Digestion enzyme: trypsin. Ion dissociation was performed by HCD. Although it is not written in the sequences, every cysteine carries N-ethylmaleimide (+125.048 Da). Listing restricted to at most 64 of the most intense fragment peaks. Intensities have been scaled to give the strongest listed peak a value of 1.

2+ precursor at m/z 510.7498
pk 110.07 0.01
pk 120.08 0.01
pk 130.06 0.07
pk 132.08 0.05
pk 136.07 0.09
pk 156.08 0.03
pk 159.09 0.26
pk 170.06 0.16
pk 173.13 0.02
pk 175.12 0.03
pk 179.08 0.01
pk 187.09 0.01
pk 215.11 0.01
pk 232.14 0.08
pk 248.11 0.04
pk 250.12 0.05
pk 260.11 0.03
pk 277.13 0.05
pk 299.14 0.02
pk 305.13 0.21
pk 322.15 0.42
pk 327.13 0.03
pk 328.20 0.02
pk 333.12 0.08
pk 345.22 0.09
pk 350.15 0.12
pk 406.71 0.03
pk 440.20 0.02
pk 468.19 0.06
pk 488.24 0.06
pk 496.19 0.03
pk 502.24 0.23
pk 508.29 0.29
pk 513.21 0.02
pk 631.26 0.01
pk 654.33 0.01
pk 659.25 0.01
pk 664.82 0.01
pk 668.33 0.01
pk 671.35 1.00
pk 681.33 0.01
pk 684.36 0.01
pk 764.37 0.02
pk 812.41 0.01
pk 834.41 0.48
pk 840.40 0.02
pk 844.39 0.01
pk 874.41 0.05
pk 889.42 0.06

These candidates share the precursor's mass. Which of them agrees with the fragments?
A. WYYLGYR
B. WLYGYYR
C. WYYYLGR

It's C: WYYYLGR.

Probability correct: 99%
Assignments: 136.07: imm. Y, 159.09: imm. W, 175.12: y1, 215.11: y2-17, 232.14: y2, 299.14: internal YY-28, 322.15: a2, 327.13: internal YY, 328.20: y3-17, 345.22: y3, 350.15: b2, 502.24: p-17^2+, 508.29: y4, 513.21: b3, 654.33: y5-17, 671.35: y5, 834.41: y6